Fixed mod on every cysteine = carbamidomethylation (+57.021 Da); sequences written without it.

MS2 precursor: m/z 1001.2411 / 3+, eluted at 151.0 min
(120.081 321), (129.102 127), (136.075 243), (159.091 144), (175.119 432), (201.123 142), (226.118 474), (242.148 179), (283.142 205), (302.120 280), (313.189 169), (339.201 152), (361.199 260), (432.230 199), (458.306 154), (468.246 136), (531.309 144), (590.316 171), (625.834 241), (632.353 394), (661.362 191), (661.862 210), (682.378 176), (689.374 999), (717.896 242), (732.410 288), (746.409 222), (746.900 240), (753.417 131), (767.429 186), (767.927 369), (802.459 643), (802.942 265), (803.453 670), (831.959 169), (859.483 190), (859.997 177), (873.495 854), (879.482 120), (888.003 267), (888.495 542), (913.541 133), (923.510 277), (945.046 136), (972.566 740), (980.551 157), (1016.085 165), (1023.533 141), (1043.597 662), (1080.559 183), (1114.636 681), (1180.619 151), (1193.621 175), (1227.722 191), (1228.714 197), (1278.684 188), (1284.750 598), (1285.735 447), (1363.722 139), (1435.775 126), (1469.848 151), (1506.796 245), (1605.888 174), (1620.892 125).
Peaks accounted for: 689.374: y6+, 873.495: y8+, 972.566: y9+, 1114.636: y11+, 1043.597: y10+, 802.459: y7+, 1284.750: y13+, 888.495: b9-H2O+, 226.118: int QP, 1285.735: b27++, 175.119: y1+, 632.353: y5+, 888.003: b18++, 802.942: b16++, 361.199: y2+, 283.142: int PGQ, 432.230: y3+, 1227.722: y12+, 859.483: b17++, 767.429: b15++, 242.148: int VAA, 682.378: b13++, 313.189: int AALG, 159.091: imm. W, 531.309: y4+, 201.123: int TV, 879.482: b18-NH3++
Potential peptides: {"LGLPGQPRSTWLGVAALGLAAVALGTVAWR": "98%"}
Modified residues: none | Chemical formula: C139H225N39O35 | Theoretical neutral mass: 3000.7025 Da | Intensity explained: 58% | Bonds covered: 16 of 29 | Source protein: Mitochondrial amidoxime reducing component 2 (Mtarc2, Q922Q1) | Neutral mass: 3000.701 Da

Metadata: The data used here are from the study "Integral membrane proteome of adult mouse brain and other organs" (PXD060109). The sample was sourced from Mus musculus. Sample conditions: genotype: wild type; material: intestine; extract: integral membrane fraction (carbonate-extracted); time: adult. Digested with trypsin.